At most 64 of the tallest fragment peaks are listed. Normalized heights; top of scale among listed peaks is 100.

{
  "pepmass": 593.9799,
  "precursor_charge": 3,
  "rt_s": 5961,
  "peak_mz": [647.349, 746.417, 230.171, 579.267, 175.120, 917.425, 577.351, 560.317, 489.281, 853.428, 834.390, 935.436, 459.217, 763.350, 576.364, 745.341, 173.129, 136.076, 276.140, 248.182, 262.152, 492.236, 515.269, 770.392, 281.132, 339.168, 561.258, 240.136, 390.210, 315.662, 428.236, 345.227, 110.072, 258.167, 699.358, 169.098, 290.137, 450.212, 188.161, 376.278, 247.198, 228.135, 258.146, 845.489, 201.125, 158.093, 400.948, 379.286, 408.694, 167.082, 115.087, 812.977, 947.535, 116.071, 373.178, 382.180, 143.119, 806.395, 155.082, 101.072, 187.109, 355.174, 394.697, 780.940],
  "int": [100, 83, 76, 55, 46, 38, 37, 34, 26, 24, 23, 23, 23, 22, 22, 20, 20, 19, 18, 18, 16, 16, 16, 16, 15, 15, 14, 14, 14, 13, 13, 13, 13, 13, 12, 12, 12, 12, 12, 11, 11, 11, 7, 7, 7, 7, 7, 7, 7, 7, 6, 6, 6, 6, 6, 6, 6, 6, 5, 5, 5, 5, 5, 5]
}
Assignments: y1 +R 175.12, y2 +S 262.15, y3 +Q 390.21, y4 +V 489.28, y5 +A 560.32, y6 +S 647.35, y7 +V 746.42, y8 +V 845.49, b2 +[TMT6plex]-M[Oxidation]D 492.24, b3 +S 579.27, b5 +PS 763.35, b6 +A 834.39, b7 +T 935.44, y1-NH3 158.09, y6-NH3++ 315.66, b2-CH4SO 428.24, b3-CH4SO 515.27, b3-H2O 561.26, b5-CH4SO 699.36, b5-H2O 745.34, b6-CH4SO 770.39, b7-H2O 917.43, a6 806.40, int. VS-H2O 169.10, int. TV-CO 173.13, int. VS 187.11, int. TV 201.13, int. VQ 228.14, int. VSA-H2O 240.14, int. VSA 258.15, imm. Q 101.07, cleaved tag 230.17
Rank 1: [TMT6plex]-M[Oxidation]DSPSATVVSAVQSR (0.99)
PTMs: a TMT 6/10/11-plex tag on the N-terminus and oxidation on M1
Theoretical neutral mass: 1778.9036 Da
Precursor mass error: +8.0 ppm
Intensity explained: 67%
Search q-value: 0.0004

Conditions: Proteolysis was carried out with trypsin. The instrument was Q Exactive HF.